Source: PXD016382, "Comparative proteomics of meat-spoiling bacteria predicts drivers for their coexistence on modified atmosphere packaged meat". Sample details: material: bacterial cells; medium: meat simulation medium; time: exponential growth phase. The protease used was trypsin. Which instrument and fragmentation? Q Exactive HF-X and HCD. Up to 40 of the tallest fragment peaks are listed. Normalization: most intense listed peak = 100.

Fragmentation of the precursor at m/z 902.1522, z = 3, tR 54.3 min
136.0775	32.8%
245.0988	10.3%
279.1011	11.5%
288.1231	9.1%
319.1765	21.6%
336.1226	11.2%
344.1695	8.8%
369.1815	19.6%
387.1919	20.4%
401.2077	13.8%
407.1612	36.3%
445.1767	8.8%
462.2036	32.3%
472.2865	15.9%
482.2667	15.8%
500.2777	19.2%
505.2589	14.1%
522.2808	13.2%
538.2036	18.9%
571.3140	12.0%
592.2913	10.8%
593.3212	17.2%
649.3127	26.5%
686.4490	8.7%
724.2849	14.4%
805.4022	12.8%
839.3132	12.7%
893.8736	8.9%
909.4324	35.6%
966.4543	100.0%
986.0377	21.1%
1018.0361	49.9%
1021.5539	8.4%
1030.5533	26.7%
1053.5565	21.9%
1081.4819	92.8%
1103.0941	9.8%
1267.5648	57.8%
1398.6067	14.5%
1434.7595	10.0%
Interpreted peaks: 522.2808 -> y4, 593.3212 -> y5 +A, 805.4022 -> y7 +PD, 1030.5533 -> y9 +PK, 1434.7595 -> y12 +YLQ, 1018.0361 -> y18^2+, 1053.5565 -> y19^2+ +A, 1103.0941 -> y20^2+ +V, 387.1919 -> b4, 500.2777 -> b5 +I, 505.2589 -> y4-17, 986.0377 -> y18-64^2+, 1021.5539 -> y19-64^2+, 369.1815 -> b4-18, 482.2667 -> b5-18, 472.2865 -> a5, 288.1231 -> int(GTE), 344.1695 -> int(PM[Oxidation]V), 401.2077 -> int(GTEI), 136.0775 -> imm Y
Proposed peptide: VGTEIVAPM[Oxidation]VGTVYLQPKPDAPMFK - strong
Chemical formula: C124H198N28O35S2 | Error: +12.3 ppm | Matched intensity: 40% | Bond coverage: 9 of 24 | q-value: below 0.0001 | Neutral mass: 2703.435 Da
Looks chimeric with: AGYDMWDGPYGSWGSR (2+, m/z 902.88): 319.1765 -> y3, 407.1612 -> b4, 538.2036 -> b5, 592.2913 -> y5, 649.3127 -> y6, 724.2849 -> b6, 839.3132 -> b7, 909.4324 -> y8, 966.4543 -> y9, 1081.4819 -> y10, 1267.5648 -> y11, 1398.6067 -> y12